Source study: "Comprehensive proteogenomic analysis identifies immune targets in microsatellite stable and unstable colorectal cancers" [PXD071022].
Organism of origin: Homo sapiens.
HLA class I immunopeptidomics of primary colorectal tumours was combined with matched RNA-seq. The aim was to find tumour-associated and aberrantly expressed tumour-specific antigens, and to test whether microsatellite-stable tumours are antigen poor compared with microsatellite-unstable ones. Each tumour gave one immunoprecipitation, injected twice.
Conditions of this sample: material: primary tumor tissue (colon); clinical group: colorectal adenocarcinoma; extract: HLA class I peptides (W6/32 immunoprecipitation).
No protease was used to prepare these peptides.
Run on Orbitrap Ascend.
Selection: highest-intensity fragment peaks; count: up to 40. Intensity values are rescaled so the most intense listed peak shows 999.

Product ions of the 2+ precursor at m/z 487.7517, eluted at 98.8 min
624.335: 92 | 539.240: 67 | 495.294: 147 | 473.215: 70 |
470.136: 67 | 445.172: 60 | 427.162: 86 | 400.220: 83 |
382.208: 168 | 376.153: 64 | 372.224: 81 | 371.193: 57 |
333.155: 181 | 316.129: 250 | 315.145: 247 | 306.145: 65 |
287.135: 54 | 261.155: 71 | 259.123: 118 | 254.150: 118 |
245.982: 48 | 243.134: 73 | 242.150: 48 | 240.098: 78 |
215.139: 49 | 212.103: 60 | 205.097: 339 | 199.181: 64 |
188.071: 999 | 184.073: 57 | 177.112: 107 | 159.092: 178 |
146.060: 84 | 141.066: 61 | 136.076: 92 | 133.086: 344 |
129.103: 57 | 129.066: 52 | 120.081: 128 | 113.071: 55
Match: GTAGLLEQW, probability 98%
Molecular formula: C44H67N11O14
Precursor error: +2.0 ppm
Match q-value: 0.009
Precursor neutral mass: 973.489 Da
Peaks accounted for: [(141.066, "b2-H2O"), (159.092, "imm(W)"), (205.097, "y1"), (212.103, "b3-H2O"), (242.150, "internal-AGL"), (287.135, "b4"), (315.145, "y2-H2O"), (316.129, "y2-NH3"), (333.155, "y2"), (371.193, "internal-LEQ"), (372.224, "a5"), (382.208, "b5-H2O"), (400.220, "b5"), (445.172, "y3-NH3"), (495.294, "b6-H2O"), (624.335, "b7-H2O")]